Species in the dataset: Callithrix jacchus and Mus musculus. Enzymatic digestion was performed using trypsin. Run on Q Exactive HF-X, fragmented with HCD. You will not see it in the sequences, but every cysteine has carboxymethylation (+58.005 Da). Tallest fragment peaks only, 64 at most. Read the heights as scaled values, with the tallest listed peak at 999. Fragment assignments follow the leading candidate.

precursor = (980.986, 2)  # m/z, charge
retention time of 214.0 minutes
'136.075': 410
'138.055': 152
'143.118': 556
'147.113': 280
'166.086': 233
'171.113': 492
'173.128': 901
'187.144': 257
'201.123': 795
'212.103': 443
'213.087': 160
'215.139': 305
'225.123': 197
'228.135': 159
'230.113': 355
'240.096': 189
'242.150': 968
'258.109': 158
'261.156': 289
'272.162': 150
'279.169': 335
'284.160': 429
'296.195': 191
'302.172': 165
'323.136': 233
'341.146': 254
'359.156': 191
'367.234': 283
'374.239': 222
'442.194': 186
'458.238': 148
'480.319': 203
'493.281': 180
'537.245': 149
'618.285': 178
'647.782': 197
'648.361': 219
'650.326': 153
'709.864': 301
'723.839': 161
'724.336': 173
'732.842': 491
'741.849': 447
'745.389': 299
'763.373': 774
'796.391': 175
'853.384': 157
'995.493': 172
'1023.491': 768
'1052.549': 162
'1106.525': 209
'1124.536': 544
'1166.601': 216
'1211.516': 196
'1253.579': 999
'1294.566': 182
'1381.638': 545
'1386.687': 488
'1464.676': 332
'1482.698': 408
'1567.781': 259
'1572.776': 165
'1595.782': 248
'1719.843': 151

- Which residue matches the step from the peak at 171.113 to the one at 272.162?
  The interval measures 101.049 and matches threonine (T), residue mass 101.048.

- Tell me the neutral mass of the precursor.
  Taking the proton mass 1.00728 off the m/z and then multiplying by 2 gives 1959.957 Da.

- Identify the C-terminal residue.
  Phenylalanine, written F.

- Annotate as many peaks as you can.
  {"y1": 166.09, "y2": 279.17, "b2": 171.11, "b3": 272.16, "b7": 763.37, "b9": 1023.49, "b10": 1124.54, "b11": 1253.58, "b12": 1381.64, "b13": 1482.70, "b13++": 741.85, "b14": 1595.78, "b10-H2O": 1106.53, "b11-H2O++": 618.29, "b13-H2O": 1464.68, "b13-H2O++": 732.84, "a2": 143.12, "a9": 995.49, "a14": 1567.78, "internal TIS-H2O": 284.16, "internal TIS": 302.17, "internal TEQ-H2O": 341.15, "internal TEQ": 359.16, "immonium Y": 136.08}

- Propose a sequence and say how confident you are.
    AVTGYRDPYTEQTISLF	99%

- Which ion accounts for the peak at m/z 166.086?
  At m/z 166.086: y1, corresponding to the last residue (F), charge 1+.

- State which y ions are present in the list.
  y1 and y2.